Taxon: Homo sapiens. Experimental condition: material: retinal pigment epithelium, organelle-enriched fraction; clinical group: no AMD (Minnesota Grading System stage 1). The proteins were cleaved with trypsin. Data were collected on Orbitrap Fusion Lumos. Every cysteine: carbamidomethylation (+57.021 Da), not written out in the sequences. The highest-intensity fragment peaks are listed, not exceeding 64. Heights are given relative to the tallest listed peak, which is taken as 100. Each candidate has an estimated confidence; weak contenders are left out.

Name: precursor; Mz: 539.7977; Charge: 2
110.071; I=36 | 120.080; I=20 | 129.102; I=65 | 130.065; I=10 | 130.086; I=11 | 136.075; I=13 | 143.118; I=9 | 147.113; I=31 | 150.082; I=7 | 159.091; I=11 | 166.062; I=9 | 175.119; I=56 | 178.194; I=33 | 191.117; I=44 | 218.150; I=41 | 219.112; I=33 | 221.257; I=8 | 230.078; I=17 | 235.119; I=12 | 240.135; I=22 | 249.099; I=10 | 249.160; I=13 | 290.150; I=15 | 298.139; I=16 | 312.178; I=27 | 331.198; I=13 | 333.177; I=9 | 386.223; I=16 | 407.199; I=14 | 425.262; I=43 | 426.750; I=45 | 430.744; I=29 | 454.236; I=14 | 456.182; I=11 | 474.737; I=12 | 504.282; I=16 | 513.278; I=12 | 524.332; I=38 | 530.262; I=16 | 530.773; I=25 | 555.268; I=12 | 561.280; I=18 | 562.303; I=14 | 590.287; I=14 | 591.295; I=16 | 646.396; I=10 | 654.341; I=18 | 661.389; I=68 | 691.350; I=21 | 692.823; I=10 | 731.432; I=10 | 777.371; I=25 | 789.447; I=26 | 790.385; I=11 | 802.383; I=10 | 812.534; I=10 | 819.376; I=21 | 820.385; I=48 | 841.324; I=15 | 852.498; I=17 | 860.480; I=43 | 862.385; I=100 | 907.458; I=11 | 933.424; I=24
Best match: AFAQHVLHR
Est. probability: 99%
Molecular formula: C49H75N17O11
Theoretical neutral mass: 1077.5832 Da
Error: -2.2 ppm
Explained intensity: 37%
Bonds covered: 8 of 8
Measured neutral mass: 1077.581 Da
Order not shown by the fragments: none
Peak assignments: 175.119 (y1); 312.178 (y2); 425.262 (y3); 524.332 (y4); 661.389 (y5); 331.198 (y5^2+); 789.447 (y6); 860.480 (y7); 430.744 (y7^2+); 504.282 (y8^2+); 219.112 (b2); 290.150 (b3); 555.268 (b5); 654.341 (b6); 191.117 (a2); 110.071 (immonium H); 120.080 (immonium F)